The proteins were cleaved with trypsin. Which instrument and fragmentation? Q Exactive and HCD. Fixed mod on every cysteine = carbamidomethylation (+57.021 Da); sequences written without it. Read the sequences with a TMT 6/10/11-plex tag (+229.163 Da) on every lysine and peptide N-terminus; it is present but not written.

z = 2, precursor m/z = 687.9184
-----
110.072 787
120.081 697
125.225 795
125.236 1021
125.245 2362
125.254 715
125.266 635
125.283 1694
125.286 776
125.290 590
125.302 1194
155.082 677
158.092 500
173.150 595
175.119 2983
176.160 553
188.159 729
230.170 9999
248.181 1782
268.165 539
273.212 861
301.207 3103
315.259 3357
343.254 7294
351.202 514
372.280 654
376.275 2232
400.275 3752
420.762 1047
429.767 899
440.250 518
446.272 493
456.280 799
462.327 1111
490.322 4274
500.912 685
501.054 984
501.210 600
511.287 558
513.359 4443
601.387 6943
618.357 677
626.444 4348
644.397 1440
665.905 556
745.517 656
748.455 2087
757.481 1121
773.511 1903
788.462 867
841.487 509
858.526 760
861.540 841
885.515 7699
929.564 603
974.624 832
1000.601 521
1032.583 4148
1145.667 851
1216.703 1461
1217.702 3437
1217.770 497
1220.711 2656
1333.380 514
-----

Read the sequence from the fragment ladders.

The 2+ precursor at m/z 687.9184 corresponds to a neutral mass of 1373.822 Da.

y ions, from the C-terminus, starting at water plus a proton (19.018):
y1 175.119: +156.101 = R
y(n) 446.272: +271.153 = a gap, not read here
y(n) 618.357: +172.085 = a gap (could be A + T, in either order)
y(n) 788.462: +170.105 = a gap (could be A + V, or G + L/I, in either order)
y(n) 885.515: +97.053 = P
y(n) 1032.583: +147.068 = F
From the final y ion to the full peptide (MH+): 342.25 = L/I with the terminal +229.16

The b ions, taken from the N-terminus, build up from a proton (1.007):
b1 343.254: +342.247 = L/I with the terminal +229.16
b2 490.322: +147.068 = F
b4 644.397: +154.075 = a gap (could be G + P, in either order)
b5 757.481: +113.084 = L/I
b6 858.526: +101.045 = T
b7 929.564: +71.038 = A
b8 1000.601: +71.037 = A
Subtracting water and the last b ion from MH+: 356.22 = a gap, not read here

The complement of y 788.462 lies 57.02 from b 644.397: G
The complement of y 175.119 lies 200.12 from b 1000.601: a gap (could be L/I + S, or T + V, in either order)

These singly charged ions give only part of the sequence: LFPGLTAA{200.12}R. Read L as L or I.

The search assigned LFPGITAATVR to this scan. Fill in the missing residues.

200.12 Da is TV, whose residues add up to 200.116.
Peptide mass: 1373.823 Da (calculated).

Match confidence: 0.99
Ion assignments:
- 120.08: F immonium
- 158.09: y1-NH3
- 175.12: y1
- 230.17: cleaved tag
- 268.17: internal PGI
- 315.26: a1
- 343.25: b1
- 440.25: internal PGITA
- 446.27: y4
- 462.33: a2
- 490.32: b2
- 511.29: internal PGITAA
- 618.36: y6
- 644.40: b4
- 757.48: b5
- 788.46: y8
- 858.53: b6
- 885.52: y9
- 929.56: b7
- 1000.60: b8
- 1032.58: y10
Probable co-eluting peptide: AVLLFPQK (2+, m/z 687.45): y1 376.28, b2 400.28, b3 513.36, y3 601.39, b4 626.44, y4 748.46, b5 773.51, y5 861.54, y6 974.62